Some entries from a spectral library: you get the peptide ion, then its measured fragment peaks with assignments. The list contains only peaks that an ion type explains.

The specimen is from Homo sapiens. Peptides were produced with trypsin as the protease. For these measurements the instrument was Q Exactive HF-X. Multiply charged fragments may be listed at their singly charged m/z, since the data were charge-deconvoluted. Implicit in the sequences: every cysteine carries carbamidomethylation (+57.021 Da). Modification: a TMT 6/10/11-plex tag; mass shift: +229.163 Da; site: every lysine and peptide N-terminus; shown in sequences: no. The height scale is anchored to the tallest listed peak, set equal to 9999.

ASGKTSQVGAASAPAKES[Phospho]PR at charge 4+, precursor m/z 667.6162
112.087 | 602 [imm. R-NH3],
175.119 | 3297 [y1+],
230.170 | 4689 [cleaved tag],
255.145 | 594 [y2-NH3+],
272.172 | 9999 [y2+],
301.208 | 904 [b1+],
341.193 | 572 [y3-H3PO4+],
903.567 | 909 [b5+],
990.599 | 1125 [b6+],
995.585 | 3351 [y7-H3PO4+],
1090.661 | 1560 [a7+],
1118.658 | 5189 [b7+],
1153.654 | 793 [y9-H3PO4+],
1189.732 | 1226 [a8+],
1217.728 | 2390 [b8+],
1224.688 | 610 [y10-H3PO4+],
1317.790 | 830 [a10+],
1345.785 | 3452 [b10+],
1352.749 | 2028 [y12-H3PO4+],
1416.822 | 2303 [b11+],
1451.816 | 747 [y13-H3PO4+],
1485.844 | 960 [b12-H2O+],
1503.855 | 2370 [b12+],
1556.880 | 1099 [b13-H2O+],
1574.892 | 1234 [b13+],
2100.240 | 890 [b16+],
2298.305 | 4812 [b18-H3PO4+],
2667.444 | 901 [p+]
Reliability: confident, 99%

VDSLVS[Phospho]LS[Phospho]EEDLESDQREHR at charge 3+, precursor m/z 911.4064
101.071 | 937 [imm. Q],
102.055 | 1470 [imm. E],
110.071 | 2193 [imm. H],
112.087 | 1162 [imm. R-NH3],
158.093 | 713 [y1-NH3+],
175.119 | 9415 [y1+],
230.171 | 9265 [cleaved tag],
301.244 | 1523 [a1+],
312.178 | 5876 [y2+],
329.239 | 1510 [b1+],
441.221 | 713 [y3+],
444.266 | 4499 [b2+],
531.298 | 1809 [b3+],
616.389 | 1005 [a4+],
644.383 | 3069 [b4+],
707.372 | 914 [y5-H2O+],
725.380 | 9999 [y5+],
743.451 | 2042 [b5+],
812.472 | 915 [b6-H3PO4+],
925.558 | 1620 [b7-H3PO4+],
927.439 | 2206 [y7+],
1151.553 | 914 [y9-H2O+],
1169.567 | 5588 [y9+],
1284.595 | 1030 [y10+],
1413.639 | 967 [y11+],
1611.702 | 845 [y13-H3PO4+],
1724.786 | 1065 [y14-H3PO4+]
Reliability: confident, 99%